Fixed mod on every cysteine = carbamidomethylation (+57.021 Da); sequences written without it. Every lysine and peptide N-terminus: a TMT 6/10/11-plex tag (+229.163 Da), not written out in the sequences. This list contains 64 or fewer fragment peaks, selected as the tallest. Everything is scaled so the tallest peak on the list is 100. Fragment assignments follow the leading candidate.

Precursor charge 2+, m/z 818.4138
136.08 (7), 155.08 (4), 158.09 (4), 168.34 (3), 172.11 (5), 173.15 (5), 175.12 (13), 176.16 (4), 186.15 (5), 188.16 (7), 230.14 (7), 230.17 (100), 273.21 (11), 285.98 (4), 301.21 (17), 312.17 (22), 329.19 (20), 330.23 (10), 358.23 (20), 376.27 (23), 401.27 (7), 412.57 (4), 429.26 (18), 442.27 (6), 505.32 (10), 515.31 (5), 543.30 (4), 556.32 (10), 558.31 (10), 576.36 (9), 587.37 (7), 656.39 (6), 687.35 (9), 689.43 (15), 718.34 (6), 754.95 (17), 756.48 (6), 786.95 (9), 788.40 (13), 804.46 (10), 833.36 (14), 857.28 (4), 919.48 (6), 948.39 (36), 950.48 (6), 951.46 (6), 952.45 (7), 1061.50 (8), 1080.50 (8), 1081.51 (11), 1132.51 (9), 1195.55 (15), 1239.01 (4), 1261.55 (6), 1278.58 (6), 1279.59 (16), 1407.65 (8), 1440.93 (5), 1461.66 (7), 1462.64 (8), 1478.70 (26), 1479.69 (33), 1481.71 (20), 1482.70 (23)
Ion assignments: 175.12 -> y1 +R, 329.19 -> y3 +PG, 442.27 -> y4 +I, 556.32 -> y5 +N, 1278.58 -> y11, 358.23 -> b1 +Q, 429.26 -> b2 +A, 558.31 -> b3 +E, 687.35 -> b4 +E, 788.40 -> b5 +T, 951.46 -> b6 +Y, 1080.50 -> b7 +E, 158.09 -> y1-NH3, 312.17 -> y3-NH3, 1061.50 -> y9-NH3, 330.23 -> a1, 401.27 -> a2, 136.08 -> imm Y, 230.17 -> intact tag
Candidate: QAEETYENIPGR
Reliability: 99%
Could also be: none found
Chemical formula: C67[13C]4H111N18[15N]O25
Theoretical neutral mass: 1634.8103 Da
Explained intensity: 39%
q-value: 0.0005
Taxon: Mus musculus
Neutral mass: 1634.813 Da
Residues the ladder does not order: P10-G11
Probable co-eluting peptide: AQCEDDLAEK (2+, m/z 818.92): 376.27 -> y1, 505.32 -> y2, 576.36 -> y3, 689.43 -> y4, 718.34 -> b4, 804.46 -> y5, 833.36 -> b5, 948.39 -> b6, 1132.51 -> b8, 1261.55 -> b9

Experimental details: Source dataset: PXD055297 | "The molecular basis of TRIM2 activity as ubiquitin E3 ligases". Species listed for the study: Homo sapiens and Mus musculus. Conditions of this sample: method: TMT isobaric labelling, high pH reversed-phase fractionation, nanoLC-MS/MS DDA; fraction: fraction 3. Proteolysis was carried out with trypsin. The spectra were recorded with HCD fragmentation.